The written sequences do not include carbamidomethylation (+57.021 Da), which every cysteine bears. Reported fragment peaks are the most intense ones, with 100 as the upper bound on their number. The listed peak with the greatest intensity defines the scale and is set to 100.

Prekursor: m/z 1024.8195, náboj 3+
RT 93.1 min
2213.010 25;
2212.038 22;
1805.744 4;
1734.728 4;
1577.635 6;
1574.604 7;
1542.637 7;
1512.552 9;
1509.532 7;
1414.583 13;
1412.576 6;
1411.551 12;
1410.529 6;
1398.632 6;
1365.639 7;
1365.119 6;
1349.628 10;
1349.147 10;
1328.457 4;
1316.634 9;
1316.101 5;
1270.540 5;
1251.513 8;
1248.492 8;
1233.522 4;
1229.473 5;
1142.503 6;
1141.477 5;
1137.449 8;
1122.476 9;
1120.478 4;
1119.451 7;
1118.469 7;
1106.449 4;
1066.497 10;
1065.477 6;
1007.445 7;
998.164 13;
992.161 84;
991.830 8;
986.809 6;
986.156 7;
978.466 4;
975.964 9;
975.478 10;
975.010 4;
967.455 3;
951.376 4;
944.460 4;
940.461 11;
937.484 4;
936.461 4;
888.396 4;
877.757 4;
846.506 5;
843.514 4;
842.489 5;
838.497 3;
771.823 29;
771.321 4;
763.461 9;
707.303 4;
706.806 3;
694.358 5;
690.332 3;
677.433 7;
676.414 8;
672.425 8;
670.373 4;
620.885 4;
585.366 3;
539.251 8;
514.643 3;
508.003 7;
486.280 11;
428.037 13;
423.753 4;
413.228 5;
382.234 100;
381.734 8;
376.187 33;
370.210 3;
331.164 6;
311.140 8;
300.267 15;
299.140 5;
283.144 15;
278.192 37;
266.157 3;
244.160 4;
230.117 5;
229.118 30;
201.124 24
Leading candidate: GR[Label:13C(6)]EDVSNFDDEFTSEAPILT[Phospho]PPR[Label:13C(6)]EPR[Label:13C(6)] [90%]
Modifications: a heavy SILAC label on R2, phosphorylation on T20, a heavy SILAC label on R23 and a heavy SILAC label on R26
Molecular formula: C110[13C]18H197N36O49P
Theoretical neutral mass: 3071.4372 Da
Bond coverage: 7 of 25
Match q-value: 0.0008
Protein match: Serine/threonine-protein kinase N2 (PKN2, Q16513)
Protein positions: 939-964
Matched peaks: 278.192 -> y2, 382.234 -> y6²⁺, 423.753 -> y7-H3PO4²⁺, 486.280 -> int. PPR[Label:13C(6)]E, 585.366 -> y10-H3PO4²⁺, 620.885 -> y11-H3PO4²⁺, 763.461 -> y6, 846.506 -> y7-H3PO4, 944.460 -> y7, 975.010 -> y17-H3PO4²⁺, 992.161 -> precursor-H3PO4³⁺, 1141.477 -> b10, 1270.540 -> b11, 1349.147 -> b24-H3PO4²⁺, 1734.728 -> b15, 1805.744 -> b16, 2212.038 -> b20-H3PO4

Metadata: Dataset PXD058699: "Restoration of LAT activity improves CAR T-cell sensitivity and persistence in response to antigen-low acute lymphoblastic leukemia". The sample was taken from Homo sapiens. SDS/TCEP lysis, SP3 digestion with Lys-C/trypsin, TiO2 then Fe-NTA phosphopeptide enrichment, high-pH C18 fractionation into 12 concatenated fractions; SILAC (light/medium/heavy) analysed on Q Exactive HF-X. Sample details: strain: Jurkat (CD22BBz CAR clone) co-incubated with NALM6; material: cells; time: 15 min co-incubation; extract: phosphopeptides (TiO2 and Fe-NTA enrichment); fraction: high pH fraction 5. The sample was digested using trypsin. Fragment spectra were generated by HCD and measured on Q Exactive HF-X.